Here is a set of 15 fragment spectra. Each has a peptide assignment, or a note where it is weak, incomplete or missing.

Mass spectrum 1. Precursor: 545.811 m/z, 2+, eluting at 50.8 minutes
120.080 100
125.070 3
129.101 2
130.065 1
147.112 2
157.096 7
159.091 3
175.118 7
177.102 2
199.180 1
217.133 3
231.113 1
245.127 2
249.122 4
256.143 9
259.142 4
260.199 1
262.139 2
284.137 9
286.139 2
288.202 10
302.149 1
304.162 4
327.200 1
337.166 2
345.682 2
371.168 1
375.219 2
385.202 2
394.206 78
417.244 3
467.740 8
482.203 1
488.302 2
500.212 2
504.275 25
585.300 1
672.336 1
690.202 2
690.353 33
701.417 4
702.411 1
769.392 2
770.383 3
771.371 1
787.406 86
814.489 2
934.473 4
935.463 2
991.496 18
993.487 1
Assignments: 147.112 y1 | 262.139 y2 | 375.219 y3 | 488.302 y4 | 701.417 y6 | 814.489 y7 | 129.101 y1-18 | 585.300 b5-18 | 249.122 a2 | 327.200 internal INV | 120.080 immonium F
Putative IDs:
1. EFINVLLDK - 0.85
Calculated monoisotopic mass: 1089.6070 Da
Bonds covered: 6 of 8
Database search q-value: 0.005
Observed mass: 1089.607 Da

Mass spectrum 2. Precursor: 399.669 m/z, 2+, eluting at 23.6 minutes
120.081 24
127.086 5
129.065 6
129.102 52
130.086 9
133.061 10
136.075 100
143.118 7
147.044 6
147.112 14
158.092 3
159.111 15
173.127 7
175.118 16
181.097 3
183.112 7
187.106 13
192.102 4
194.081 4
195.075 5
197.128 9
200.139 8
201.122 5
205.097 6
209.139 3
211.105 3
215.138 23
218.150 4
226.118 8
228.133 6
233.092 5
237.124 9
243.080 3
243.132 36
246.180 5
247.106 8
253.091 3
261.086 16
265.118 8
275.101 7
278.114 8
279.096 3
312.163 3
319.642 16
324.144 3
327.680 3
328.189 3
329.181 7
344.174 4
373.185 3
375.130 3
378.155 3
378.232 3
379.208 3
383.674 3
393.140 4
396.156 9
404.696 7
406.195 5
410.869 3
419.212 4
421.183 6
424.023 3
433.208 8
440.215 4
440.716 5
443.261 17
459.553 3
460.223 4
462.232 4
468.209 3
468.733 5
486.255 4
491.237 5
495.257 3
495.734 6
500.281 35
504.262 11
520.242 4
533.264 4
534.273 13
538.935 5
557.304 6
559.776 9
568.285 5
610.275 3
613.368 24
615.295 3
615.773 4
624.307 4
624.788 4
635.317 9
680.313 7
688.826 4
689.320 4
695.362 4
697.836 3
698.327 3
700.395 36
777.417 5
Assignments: nothing assigned
Putative IDs: unknown
Observed mass: 797.323 Da

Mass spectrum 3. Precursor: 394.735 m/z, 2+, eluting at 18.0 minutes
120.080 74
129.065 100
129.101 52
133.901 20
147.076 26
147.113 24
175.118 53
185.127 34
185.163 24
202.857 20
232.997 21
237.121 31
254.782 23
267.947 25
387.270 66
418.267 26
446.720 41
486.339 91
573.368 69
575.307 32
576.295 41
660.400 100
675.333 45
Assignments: 175.118 y1 | 387.270 y3 | 486.339 y4 | 573.368 y5 | 660.400 y6 | 129.065 b2
Putative IDs:
1. GASSVVIR - 0.95
Calculated monoisotopic mass: 787.4552 Da
Bonds covered: 5 of 7
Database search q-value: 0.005
Observed mass: 787.455 Da

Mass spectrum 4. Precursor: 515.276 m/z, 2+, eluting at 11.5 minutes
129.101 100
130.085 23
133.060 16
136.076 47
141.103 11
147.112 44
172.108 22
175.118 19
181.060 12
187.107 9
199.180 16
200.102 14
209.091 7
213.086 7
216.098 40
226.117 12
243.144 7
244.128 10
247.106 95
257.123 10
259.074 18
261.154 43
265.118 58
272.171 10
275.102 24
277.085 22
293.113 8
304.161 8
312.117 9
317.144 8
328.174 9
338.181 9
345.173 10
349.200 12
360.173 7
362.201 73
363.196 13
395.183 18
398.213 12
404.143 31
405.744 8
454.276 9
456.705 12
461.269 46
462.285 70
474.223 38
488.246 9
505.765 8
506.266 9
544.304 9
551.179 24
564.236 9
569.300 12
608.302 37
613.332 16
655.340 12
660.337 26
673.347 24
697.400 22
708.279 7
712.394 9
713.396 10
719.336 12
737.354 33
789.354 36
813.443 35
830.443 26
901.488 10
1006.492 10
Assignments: nothing assigned
Putative IDs: unassigned
Observed mass: 1028.537 Da

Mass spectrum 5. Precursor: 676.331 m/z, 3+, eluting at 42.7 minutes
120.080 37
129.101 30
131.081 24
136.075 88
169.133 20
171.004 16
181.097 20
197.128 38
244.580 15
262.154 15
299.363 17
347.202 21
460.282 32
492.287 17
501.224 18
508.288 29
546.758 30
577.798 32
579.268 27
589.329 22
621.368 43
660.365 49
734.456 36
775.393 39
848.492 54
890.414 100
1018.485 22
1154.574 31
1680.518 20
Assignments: nothing assigned
Putative IDs: not identified
Observed mass: 2025.971 Da

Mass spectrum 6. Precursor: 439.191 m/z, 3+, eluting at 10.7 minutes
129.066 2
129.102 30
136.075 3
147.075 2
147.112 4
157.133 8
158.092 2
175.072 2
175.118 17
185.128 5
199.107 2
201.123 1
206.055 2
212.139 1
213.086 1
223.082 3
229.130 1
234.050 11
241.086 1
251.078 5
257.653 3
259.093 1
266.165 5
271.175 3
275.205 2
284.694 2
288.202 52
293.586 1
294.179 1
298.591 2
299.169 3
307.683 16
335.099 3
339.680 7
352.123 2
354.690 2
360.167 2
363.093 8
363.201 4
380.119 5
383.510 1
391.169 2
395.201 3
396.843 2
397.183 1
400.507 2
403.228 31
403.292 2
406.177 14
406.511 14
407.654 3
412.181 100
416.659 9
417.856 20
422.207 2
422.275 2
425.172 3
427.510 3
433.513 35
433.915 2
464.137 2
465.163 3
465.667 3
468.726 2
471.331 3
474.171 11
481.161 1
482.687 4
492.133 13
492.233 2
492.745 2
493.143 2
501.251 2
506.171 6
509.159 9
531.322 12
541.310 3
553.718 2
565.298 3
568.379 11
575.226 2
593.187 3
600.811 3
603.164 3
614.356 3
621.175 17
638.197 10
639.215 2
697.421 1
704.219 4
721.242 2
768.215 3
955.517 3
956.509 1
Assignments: nothing assigned
Putative IDs: unknown
Observed mass: 1314.551 Da

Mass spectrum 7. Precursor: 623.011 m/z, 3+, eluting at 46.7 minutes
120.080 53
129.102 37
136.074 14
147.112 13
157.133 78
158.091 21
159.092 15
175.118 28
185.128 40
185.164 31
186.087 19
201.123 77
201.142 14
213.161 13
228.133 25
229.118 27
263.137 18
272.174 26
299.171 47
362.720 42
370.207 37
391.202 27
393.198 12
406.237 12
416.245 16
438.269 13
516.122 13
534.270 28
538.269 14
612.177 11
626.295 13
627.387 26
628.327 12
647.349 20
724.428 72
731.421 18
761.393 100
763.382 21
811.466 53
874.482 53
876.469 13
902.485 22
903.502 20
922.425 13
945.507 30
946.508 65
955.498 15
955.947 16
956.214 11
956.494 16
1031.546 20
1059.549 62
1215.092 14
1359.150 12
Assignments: 175.118 y1 | 627.387 y5 | 724.428 y6 | 362.720 y6^2 | 811.466 y7 | 406.237 y7^2 | 159.092 b3^2 | 416.245 b4 | 628.327 b6 | 158.091 y1-17 | 299.171 b3-18
Putative IDs:
1. STKVPDVESLSPPEILR - 0.90
Calculated monoisotopic mass: 1866.0098 Da
Bonds covered: 7 of 16
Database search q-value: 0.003
Observed mass: 1866.011 Da

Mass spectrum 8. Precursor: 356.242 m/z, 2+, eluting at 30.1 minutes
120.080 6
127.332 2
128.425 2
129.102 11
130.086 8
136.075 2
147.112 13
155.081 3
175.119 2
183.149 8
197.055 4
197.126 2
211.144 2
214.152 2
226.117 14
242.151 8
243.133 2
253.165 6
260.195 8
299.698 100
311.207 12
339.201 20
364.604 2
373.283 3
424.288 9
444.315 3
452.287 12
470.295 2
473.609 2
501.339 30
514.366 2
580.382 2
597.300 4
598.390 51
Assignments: 147.112 y1 | 260.195 y2 | 373.283 y3 | 444.315 y4 | 501.339 y5 | 598.390 y6 | 299.698 y6^2 | 211.144 b2 | 339.201 b4 | 452.287 b5 | 129.102 y1-18 | 130.086 y1-17 | 214.152 y4-17^2 | 183.149 a2 | 311.207 a4 | 424.288 a5 | 155.081 internal PG | 226.117 internal PGA | 242.151 internal GAI
Putative IDs:
1. LPGAILK - 0.95
Calculated monoisotopic mass: 710.4691 Da
Bonds covered: 6 of 6
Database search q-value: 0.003
Observed mass: 710.469 Da

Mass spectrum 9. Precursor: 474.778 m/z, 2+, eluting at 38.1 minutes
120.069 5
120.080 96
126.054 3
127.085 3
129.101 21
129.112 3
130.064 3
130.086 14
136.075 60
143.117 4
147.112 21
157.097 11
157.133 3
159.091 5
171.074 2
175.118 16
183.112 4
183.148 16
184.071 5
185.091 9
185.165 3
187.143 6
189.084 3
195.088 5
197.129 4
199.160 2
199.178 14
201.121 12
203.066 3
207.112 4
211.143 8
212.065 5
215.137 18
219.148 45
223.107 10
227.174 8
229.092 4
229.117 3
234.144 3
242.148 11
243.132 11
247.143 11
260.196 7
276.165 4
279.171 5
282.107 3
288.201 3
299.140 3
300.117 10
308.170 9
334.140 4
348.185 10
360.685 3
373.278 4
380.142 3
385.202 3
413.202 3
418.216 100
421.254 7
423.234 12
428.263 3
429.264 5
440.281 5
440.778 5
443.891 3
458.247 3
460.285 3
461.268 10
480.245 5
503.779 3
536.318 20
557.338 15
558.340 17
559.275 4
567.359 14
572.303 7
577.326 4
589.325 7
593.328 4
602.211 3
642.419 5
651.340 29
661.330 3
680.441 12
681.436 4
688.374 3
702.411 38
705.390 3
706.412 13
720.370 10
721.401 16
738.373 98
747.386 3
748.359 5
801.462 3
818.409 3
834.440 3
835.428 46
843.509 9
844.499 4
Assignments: 147.112 y1 | 234.144 y2 | 348.185 y3 | 461.268 y4 | 589.325 y5 | 702.411 y6 | 247.143 b2 | 129.101 y1-18 | 130.086 y1-17 | 572.303 y5-17 | 219.148 a2 | 120.080 immonium F
Putative IDs:
1. FVLQLNSK - 0.90
Calculated monoisotopic mass: 947.5440 Da
Bonds covered: 6 of 7
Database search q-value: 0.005
Observed mass: 947.541 Da

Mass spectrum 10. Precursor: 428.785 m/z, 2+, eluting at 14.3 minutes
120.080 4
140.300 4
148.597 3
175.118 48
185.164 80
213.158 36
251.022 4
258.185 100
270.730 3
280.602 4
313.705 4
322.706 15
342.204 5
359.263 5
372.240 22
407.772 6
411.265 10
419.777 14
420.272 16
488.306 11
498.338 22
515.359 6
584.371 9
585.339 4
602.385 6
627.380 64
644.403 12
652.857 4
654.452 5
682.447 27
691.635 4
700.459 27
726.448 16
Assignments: 175.118 y1 | 515.359 y4 | 258.185 y4^2 | 644.403 y5 | 322.706 y5^2 | 372.240 y6^2 | 213.158 b2 | 342.204 b3 | 682.447 b6 | 498.338 y4-17 | 627.380 y5-17 | 313.705 y5-18^2 | 726.448 y6-17 | 185.164 a2 | 654.452 a6 | 419.777 p-18^2 | 420.272 p-17^2
Putative IDs:
1. IVEVIKR - 0.35
Observed mass: 855.555 Da

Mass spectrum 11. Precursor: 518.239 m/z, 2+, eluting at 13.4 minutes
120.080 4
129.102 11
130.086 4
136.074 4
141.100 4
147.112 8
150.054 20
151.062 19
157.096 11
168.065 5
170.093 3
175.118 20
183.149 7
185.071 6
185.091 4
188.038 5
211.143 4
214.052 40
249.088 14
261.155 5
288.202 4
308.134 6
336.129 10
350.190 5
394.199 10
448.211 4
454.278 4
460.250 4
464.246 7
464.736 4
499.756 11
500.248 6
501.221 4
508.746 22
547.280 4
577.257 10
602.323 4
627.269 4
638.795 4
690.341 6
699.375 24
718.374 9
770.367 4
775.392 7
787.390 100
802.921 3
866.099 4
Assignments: 175.118 y1 | 448.211 y4 | 577.257 y5 | 690.341 y6 | 787.390 y7 | 394.199 y7^2 | 249.088 b2 | 770.367 y7-17 | 185.091 b2-64
Putative IDs:
1. TM[Oxidation]PLESADR - 0.65
Observed mass: 1034.463 Da

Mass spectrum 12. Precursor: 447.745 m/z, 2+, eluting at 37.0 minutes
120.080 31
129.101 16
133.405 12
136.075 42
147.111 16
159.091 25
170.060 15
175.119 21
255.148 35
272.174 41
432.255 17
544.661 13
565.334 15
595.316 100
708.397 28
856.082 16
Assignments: 175.119 y1 | 432.255 y4 | 595.316 y5 | 708.397 y6 | 272.174 a2 | 136.075 immonium Y | 159.091 immonium W
Putative IDs:
1. WIYISGR - 0.90
Calculated monoisotopic mass: 893.4759 Da
Bonds covered: 4 of 6
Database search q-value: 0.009
Observed mass: 893.475 Da

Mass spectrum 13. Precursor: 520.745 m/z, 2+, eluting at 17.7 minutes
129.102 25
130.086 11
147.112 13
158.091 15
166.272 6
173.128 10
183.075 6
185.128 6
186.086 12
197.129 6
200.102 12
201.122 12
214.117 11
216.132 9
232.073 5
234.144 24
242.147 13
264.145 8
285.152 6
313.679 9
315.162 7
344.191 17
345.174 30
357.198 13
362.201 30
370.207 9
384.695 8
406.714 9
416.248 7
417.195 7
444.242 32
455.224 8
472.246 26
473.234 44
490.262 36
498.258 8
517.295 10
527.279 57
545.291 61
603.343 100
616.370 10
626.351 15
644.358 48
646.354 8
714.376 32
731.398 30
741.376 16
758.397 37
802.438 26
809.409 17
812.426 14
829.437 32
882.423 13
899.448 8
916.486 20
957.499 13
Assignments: nothing assigned
Putative IDs: no confident match
Observed mass: 1039.475 Da

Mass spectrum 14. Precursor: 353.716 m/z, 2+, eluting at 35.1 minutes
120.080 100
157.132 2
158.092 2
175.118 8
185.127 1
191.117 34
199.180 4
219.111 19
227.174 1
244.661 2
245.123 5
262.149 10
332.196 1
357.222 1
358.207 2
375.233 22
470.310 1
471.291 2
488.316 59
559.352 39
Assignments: nothing assigned
Putative IDs: unknown
Observed mass: 705.417 Da

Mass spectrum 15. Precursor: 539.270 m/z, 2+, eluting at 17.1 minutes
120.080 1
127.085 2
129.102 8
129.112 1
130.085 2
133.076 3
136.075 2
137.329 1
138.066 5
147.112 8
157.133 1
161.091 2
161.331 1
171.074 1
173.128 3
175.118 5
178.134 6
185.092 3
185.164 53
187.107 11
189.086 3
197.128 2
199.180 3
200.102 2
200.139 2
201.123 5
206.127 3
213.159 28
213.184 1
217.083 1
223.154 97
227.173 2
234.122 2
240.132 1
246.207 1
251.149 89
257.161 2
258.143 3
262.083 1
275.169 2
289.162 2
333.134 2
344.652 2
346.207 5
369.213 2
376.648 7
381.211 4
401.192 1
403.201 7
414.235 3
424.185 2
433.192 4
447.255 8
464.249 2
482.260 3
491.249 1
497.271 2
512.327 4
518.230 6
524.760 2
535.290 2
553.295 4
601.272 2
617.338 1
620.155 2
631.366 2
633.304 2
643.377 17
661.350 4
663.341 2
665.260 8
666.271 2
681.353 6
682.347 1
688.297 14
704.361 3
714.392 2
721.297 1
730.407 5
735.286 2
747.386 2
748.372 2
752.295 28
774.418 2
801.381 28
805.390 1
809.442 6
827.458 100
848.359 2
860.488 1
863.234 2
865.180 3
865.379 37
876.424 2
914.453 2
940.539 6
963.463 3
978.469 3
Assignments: nothing assigned
Putative IDs: none found
Observed mass: 1076.525 Da

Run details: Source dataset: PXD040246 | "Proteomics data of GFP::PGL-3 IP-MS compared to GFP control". Origin (species): Caenorhabditis elegans. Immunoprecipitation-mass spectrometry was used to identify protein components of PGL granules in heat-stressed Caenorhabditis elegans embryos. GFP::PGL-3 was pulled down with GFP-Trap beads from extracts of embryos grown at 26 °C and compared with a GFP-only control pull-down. Conditions of this sample: material: embryos; treatment: heat stress (26 °C); extract: GFP-Trap immunoprecipitation. Digested with trypsin. Instrument: Orbitrap Exploris 480; fragmentation: HCD.